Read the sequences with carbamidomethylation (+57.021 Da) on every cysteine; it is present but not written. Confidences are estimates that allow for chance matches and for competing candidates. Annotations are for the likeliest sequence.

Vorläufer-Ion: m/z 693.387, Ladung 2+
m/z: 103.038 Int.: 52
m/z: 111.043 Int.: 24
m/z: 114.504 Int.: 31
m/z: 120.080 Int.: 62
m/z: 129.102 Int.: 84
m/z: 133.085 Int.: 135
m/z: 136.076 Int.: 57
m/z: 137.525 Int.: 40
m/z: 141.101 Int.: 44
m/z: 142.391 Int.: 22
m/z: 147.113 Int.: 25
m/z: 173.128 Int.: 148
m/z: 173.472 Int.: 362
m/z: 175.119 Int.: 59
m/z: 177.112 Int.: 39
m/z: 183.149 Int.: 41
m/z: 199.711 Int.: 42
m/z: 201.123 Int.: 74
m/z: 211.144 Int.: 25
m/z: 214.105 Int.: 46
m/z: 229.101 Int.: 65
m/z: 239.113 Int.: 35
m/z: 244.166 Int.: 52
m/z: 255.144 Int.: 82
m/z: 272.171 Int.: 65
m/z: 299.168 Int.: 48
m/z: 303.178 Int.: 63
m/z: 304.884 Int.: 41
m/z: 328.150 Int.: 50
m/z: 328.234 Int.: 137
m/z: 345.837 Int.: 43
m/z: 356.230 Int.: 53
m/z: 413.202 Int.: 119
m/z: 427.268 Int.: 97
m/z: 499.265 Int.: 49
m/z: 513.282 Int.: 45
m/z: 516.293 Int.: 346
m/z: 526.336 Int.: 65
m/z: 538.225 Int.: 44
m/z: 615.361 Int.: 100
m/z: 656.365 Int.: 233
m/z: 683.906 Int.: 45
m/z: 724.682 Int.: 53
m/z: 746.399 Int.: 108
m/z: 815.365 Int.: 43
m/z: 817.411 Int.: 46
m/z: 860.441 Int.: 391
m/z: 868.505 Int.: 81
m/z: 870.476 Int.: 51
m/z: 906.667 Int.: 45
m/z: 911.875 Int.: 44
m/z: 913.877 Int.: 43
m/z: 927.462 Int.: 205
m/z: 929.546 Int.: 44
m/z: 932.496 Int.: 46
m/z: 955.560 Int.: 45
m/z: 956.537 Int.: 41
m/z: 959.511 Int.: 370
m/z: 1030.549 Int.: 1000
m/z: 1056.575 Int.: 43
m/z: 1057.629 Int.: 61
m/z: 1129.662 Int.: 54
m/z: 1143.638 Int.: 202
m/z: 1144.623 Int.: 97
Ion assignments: 175.12 is y1 +R, 272.17 is y2 +P, 516.29 is y4 +PF, 615.36 is y5 +V, 746.40 is y6 +M, 860.44 is y7 +N, 959.51 is y8 +V, 1030.55 is y9 +A, 1143.64 is y10 +L, 356.23 is b2 +K(gg)L, 427.27 is b3 +A, 526.34 is b4 +V, 870.48 is b7 +NMV, 255.14 is y2-17, 499.27 is y4-17, 328.23 is a2, 120.08 is imm. F
Candidates, best first:
1. K(gg)LAVNMVPFPR - 99%
Molecular formula: C63H104N18O15S | Calculated monoisotopic mass: 1384.7649 Da | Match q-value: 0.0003 | Neutral mass: 1384.759 Da | Stretches of unproven order: P8-F9

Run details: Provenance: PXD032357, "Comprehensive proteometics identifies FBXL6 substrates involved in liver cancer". The material is from Mus musculus. Experimental condition: material: liver tissue; health: hepatocellular carcinoma. Protease used: trypsin. Spectra were acquired by HCD fragmentation; the instrument was Orbitrap Fusion.